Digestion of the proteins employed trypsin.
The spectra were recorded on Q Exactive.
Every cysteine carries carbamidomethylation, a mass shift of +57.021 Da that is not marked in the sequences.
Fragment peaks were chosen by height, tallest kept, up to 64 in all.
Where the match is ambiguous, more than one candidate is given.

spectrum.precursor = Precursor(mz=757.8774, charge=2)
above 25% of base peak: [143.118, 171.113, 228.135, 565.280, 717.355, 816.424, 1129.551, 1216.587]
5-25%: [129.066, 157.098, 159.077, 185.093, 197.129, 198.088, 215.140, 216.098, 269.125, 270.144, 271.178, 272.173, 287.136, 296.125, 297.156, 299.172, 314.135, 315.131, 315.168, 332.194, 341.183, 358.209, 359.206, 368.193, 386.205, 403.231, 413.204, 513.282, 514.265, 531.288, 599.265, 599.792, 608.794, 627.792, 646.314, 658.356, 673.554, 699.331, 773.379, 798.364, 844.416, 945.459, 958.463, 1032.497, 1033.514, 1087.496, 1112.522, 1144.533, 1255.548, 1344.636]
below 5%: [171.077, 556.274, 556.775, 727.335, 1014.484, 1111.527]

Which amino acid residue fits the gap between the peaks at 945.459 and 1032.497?
Measured gap 87.038 versus residue mass 87.032: a match to serine (S).

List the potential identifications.
AVGASPSEVADQAGQK - confident

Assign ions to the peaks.
1129.551 is y11 | 228.135 is b3 | 143.118 is a2 | 717.355 is y7 | 565.280 is y11++ | 1216.587 is y12 | 816.424 is y8 | 171.113 is b2 | 1032.497 is y10 | 646.314 is y6 | 216.098 is internal-GAS | 531.288 is y5 | 945.459 is y9 | 185.093 is internal-SP | 403.231 is y4 | 271.178 is a4 | 332.194 is y3 | 157.098 is internal-VG | 299.172 is b4 | 386.205 is b5 | 368.193 is b5-H2O | 1344.636 is y14 | 314.135 is internal-PSE | 413.204 is internal-PSEV | 599.792 is y12-H2O++ | 514.265 is y5-NH3 | 129.066 is internal-GA | 296.125 is internal-PSE-H2O | 198.088 is internal-GAS-H2O | 599.265 is internal-PSEVAD | 358.209 is a5 | 315.168 is y3-NH3 | 315.131 is internal-ADQ | 1112.522 is b12 | 608.794 is y12++ | 699.331 is b8 | 159.077 is internal-AS | 1111.527 is y11-H2O | 1014.484 is y10-H2O | 556.775 is y11-H2O++ isotope | 556.274 is y11-H2O++

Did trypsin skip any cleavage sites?
None.

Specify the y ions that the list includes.
y3, y4, y5, y6, y7, y8, y9, y10, y11, y12 and y14.

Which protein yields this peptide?
MICOS complex subunit MIC12 (MDCFG202_LOCUS193526, A0A9N8RBC4, Gibberella zeae), residues 111 to 126; it is shared, with other genes numbering 1.